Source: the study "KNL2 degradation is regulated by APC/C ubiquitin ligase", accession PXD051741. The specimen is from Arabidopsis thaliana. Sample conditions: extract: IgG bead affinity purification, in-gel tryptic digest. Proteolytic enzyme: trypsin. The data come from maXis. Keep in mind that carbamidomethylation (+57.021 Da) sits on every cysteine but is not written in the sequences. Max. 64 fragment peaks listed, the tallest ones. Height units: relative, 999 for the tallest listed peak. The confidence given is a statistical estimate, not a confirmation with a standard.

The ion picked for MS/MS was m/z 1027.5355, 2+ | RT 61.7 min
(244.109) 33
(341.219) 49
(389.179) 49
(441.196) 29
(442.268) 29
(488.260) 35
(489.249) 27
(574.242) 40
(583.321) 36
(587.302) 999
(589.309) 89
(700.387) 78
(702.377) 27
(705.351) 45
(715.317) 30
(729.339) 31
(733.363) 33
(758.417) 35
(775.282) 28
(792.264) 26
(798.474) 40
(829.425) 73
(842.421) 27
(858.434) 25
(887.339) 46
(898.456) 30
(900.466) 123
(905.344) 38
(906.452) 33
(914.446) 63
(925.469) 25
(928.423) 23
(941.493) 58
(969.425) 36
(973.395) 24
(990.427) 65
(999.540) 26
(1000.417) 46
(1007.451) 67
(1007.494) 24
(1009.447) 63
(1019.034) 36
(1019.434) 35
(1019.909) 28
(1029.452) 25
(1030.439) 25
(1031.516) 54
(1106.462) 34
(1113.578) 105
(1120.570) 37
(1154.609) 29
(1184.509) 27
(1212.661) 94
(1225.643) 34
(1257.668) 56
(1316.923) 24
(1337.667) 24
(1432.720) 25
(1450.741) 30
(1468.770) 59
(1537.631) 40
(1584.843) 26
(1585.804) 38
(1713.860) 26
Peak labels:
y5+	587.302
y6+	700.387
y7+	829.425
y8+	900.466
y9+	999.540
y10+	1113.578
y11+	1212.661
y15+	1584.843
y16+	1713.860
y17++	914.446
b3+	341.219
b7+	729.339
b8+	842.421
b9+	941.493
b11+	1154.609
b12+	1225.643
b13-NH3+	1337.667
b14-NH3+	1450.741
precursor-NH3++	1019.034
internal IPDD	441.196
Best match: LINEN(deam)GSIVNVAEIPDDLK [95%]
Chemical formula: C89H148N22O33
Monoisotopic mass: 2053.0579 Da
Mass error: -0.7 ppm
Intensity explained: 54%
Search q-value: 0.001